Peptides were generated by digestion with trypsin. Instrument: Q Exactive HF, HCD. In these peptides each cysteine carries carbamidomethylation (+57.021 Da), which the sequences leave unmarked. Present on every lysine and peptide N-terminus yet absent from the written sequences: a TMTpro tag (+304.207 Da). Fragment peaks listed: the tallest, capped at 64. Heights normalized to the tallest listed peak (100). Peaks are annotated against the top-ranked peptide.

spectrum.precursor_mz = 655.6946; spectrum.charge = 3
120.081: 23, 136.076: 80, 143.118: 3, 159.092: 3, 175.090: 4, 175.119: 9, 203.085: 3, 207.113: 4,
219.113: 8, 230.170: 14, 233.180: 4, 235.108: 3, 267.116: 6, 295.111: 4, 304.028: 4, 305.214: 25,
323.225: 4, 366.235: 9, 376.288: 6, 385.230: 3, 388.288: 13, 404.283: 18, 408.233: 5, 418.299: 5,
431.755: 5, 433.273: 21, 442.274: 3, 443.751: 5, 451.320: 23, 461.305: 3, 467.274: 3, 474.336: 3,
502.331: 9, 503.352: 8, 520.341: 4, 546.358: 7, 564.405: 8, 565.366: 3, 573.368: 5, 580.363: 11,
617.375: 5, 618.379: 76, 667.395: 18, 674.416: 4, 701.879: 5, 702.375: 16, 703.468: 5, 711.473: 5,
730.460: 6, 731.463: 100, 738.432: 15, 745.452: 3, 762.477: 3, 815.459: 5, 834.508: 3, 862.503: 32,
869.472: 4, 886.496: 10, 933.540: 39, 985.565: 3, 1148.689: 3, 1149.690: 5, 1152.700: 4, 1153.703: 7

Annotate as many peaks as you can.
580.36,y2+
667.40,y3+
738.43,y4+
869.47,y5+
404.28,b1+
503.35,b2+
618.38,b3+
731.46,b4+
862.50,b5+
933.54,b6+
376.29,a1+
703.47,a4+
834.51,a5+
175.09,int(MA-CO)
203.09,int(MA)
207.11,int(AY-CO)
235.11,int(AY)
267.12,int(YM-CO)
295.11,int(YM)
502.33,int(SK-H2O)
520.34,int(SK)
136.08,imm. Y
305.21,whole tag

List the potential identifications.
VVDLMAYMASKE
Probability correct: 0.99

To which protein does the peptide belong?
Glyceraldehyde-3-phosphate dehydrogenase (Gapdh, P04797), residues 322 to 333 (shared; other genes: 8).

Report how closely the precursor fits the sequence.
The calculated value is m/z 655.6942, and the resulting error is +0.6 ppm.

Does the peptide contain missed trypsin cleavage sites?
Yes; the enzyme missed 1, after K11.

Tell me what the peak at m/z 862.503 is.
mz=862.503; ion=b5+; description=the first 5 residues (VVDLM), charge 1+